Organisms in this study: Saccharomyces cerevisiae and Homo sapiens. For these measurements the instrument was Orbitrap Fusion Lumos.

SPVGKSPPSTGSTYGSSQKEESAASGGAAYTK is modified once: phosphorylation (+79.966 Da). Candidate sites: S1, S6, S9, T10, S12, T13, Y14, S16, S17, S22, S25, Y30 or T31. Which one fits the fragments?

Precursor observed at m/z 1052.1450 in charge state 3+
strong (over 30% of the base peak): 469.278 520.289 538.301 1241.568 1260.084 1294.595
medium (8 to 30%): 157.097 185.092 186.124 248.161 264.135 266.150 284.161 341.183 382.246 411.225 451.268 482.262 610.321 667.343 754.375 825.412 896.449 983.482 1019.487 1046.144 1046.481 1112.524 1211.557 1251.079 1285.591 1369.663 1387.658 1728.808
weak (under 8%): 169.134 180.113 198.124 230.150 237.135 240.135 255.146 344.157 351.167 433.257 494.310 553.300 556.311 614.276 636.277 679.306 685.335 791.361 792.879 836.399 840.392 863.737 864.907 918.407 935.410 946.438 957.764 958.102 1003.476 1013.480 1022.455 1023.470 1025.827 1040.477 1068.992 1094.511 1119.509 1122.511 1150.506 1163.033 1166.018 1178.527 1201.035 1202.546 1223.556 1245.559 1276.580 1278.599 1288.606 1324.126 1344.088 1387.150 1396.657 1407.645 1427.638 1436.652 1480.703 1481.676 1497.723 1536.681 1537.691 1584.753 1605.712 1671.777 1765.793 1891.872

The peptide is SPVGKS[Phospho]PPSTGSTYGSSQKEESAASGGAAYTK; the site is S6. Judged by b6 at 636.277, y25^2 at 1211.557 and y26^2 at 1260.084, the fit is to S6 and not to S9. Localization to S6 is in line with b6 at 636.277, y25^2 at 1211.557 and y26^2 at 1260.084; localization to T10 is not. On the basis of b3 at 284.161, b4 at 341.183 and b5 at 469.278, the site that fits is S6, not S1.

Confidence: probable, 90%
Next best: SPVGKSPPS[Phospho]TGSTYGSSQKEESAASGGAAYTK, unlikely, 5%
Peak labels under the best match: [(157.097, "a2"), (185.092, "b2"), (186.124, "internal-GK"), (230.150, "y2-18"), (248.161, "y2"), (266.150, "b3-18"), (284.161, "b3"), (341.183, "b4"), (382.246, "internal-PVGK"), (411.225, "y3"), (451.268, "b5-18"), (469.278, "b5"), (482.262, "y4"), (538.301, "b6-98"), (553.300, "y5"), (610.321, "y6"), (636.277, "b6"), (667.343, "y7"), (685.335, "y14^2"), (754.375, "y8"), (792.879, "y16^2"), (825.412, "y9"), (836.399, "y17^2"), (864.907, "y18^2"), (896.449, "y10"), (946.438, "y19^2"), (957.764, "y29^3"), (958.102, "y29^3+i"), (983.482, "y11"), (1019.487, "precursor-98^3"), (1040.477, "y21^2"), (1046.144, "precursor-18^3"), (1046.481, "precursor-17^3"), (1068.992, "y22^2"), (1094.511, "y12-18"), (1112.524, "y12"), (1119.509, "y23^2"), (1163.033, "y24^2"), (1201.035, "b24^2"), (1202.546, "y25-18^2"), (1211.557, "y25^2"), (1223.556, "y13-18"), (1241.568, "y13"), (1245.559, "b13-18"), (1251.079, "y26-18^2"), (1260.084, "y26^2"), (1294.595, "y27-98^2"), (1369.663, "y14"), (1387.150, "y29-98^2"), (1387.658, "y29-98^2+i"), (1427.638, "y29-17^2"), (1480.703, "y15-17"), (1497.723, "y15"), (1584.753, "y16"), (1671.777, "y17"), (1728.808, "y18"), (1891.872, "y19")]